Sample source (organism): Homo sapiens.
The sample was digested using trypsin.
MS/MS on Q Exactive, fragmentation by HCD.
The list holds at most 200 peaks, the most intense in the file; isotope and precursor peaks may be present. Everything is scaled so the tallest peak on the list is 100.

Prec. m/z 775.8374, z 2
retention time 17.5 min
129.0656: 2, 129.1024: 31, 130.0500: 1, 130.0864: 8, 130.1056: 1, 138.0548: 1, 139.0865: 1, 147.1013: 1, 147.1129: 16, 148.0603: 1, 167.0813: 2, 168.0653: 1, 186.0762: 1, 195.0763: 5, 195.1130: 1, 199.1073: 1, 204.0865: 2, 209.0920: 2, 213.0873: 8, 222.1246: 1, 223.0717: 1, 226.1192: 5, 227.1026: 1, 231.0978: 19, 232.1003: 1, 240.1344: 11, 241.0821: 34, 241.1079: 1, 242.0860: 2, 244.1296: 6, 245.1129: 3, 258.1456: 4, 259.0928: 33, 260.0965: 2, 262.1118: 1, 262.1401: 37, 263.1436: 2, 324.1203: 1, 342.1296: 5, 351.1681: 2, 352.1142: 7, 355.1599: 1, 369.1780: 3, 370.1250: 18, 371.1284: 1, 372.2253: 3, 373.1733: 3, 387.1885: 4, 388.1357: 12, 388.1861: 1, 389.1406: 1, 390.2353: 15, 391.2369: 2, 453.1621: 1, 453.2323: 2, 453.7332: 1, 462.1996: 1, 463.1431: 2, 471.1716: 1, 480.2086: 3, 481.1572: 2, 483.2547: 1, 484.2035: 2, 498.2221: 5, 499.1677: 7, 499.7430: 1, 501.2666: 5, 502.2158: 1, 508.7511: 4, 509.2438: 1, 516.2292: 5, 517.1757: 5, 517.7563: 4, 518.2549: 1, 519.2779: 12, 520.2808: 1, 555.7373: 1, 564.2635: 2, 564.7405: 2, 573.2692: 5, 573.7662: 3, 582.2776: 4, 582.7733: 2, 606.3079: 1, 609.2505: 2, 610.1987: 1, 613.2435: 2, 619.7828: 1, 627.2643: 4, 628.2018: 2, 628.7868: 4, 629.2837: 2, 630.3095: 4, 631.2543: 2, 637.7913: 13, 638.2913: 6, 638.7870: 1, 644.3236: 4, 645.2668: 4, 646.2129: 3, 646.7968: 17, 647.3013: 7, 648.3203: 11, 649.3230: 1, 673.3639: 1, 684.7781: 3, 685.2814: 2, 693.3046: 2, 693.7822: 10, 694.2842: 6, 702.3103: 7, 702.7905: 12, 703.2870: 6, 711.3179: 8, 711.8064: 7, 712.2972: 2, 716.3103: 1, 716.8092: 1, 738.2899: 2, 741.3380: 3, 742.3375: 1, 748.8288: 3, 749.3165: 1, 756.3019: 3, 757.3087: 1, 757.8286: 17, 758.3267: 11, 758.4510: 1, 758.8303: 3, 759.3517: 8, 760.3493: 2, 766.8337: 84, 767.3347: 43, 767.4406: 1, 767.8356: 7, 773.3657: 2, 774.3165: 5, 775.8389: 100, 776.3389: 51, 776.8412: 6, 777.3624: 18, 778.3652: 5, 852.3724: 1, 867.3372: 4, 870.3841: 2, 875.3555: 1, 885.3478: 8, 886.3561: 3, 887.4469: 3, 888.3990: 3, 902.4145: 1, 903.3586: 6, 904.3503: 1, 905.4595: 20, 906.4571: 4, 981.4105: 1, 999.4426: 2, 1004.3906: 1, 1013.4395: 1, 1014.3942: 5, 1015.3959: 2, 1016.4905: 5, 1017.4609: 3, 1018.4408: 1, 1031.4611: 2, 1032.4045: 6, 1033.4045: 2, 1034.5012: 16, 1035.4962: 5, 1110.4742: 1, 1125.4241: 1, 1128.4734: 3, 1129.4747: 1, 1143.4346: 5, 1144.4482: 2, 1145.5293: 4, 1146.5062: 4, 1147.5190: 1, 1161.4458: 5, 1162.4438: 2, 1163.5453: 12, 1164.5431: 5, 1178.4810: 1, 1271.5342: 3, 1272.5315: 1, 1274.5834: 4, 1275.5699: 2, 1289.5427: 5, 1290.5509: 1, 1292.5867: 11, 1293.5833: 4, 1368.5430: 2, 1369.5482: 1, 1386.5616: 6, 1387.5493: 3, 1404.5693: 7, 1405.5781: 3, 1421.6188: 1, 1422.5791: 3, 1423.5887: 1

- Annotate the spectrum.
  147.1129 = y1 +K, 262.1401 = y2 +D, 390.2353 = y3 +K, 519.2779 = y4 +E, 648.3203 = y5 +E, 905.4595 = y7 +KE, 453.2323 = y7^2+, 1034.5012 = y8 +E, 517.7563 = y8^2+, 1163.5453 = y9 +E, 582.2776 = y9^2+, 1292.5867 = y10 +E, 646.7968 = y10^2+, 1421.6188 = y11 +E, 711.3179 = y11^2+, 259.0928 = b2 +EE, 388.1357 = b3 +E, 517.1757 = b4 +E, 903.3586 = b7 +EKE, 1032.4045 = b8 +E, 1161.4458 = b9 +E, 1289.5427 = b10 +K, 645.2668 = b10^2+, 1404.5693 = b11 +D, 702.7905 = b11^2+, 129.1024 = y1-18, 130.0864 = y1-17, 244.1296 = y2-18, 245.1129 = y2-17, 372.2253 = y3-18, 501.2666 = y4-18, 630.3095 = y5-18, 759.3517 = y6-18, 887.4469 = y7-18, 1016.4905 = y8-18, 508.7511 = y8-18^2+, 509.2438 = y8-17^2+, 1145.5293 = y9-18, 573.2692 = y9-18^2+, 1274.5834 = y10-18, 1275.5699 = y10-17, 637.7913 = y10-18^2+, 702.3103 = y11-18^2+, 241.0821 = b2-18, 370.1250 = b3-18, 499.1677 = b4-18, 756.3019 = b6-18, 885.3478 = b7-18, 1014.3942 = b8-18, 1143.4346 = b9-18, 1271.5342 = b10-18, 1386.5616 = b11-18, 693.7822 = b11-18^2+, 231.0978 = a2, 766.8337 = p-18^2+, 775.8389 = p^2+, 240.1344 = int EK-18, 258.1456 = int EK, 355.1599 = int EKD-18, 369.1780 = int EEK-18, 373.1733 = int EKD, 387.1885 = int EEK, 502.2158 = int EEKD, 516.2292 = int EEEK, 130.1056 = y1-18 M+1, 232.1003 = a2 M+1, 242.0860 = b2-18 M+1, 260.0965 = b2 M+1, 263.1436 = y2 M+1, 371.1284 = b3-18 M+1, 389.1406 = b3 M+1, 391.2369 = y3 M+1, 453.7332 = y7^2+ M+1, 518.2549 = y8^2+ M+1, 520.2808 = y4 M+1, 573.7662 = y9-18^2+ M+1, 638.2913 = y10-18^2+ M+1, 638.7870 = y10-18^2+ M+2, 647.3013 = y10^2+ M+1, 649.3230 = y5 M+1, 694.2842 = b11-18^2+ M+1, 703.2870 = b11^2+ M+1, 757.3087 = b6-18 M+1, 760.3493 = y6-18 M+1, 767.3347 = p-18^2+ M+1, 767.8356 = p-18^2+ M+2, 776.3389 = p^2+ M+1, 776.8412 = p^2+ M+2, 886.3561 = b7-18 M+1, 906.4571 = y7 M+1, 1015.3959 = b8-18 M+1, 1033.4045 = b8 M+1, 1035.4962 = y8 M+1, 1162.4438 = b9 M+1, 1164.5431 = y9 M+1, 1272.5315 = b10-18 M+1, 1290.5509 = b10 M+1, 1293.5833 = y10 M+1, 1405.5781 = b11 M+1

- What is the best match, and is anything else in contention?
    EEEEEKEEEKDK, 0.99

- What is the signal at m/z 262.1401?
  m/z 262.1401 is labelled y2, which refers to the last 2 residues (DK), charge 1+.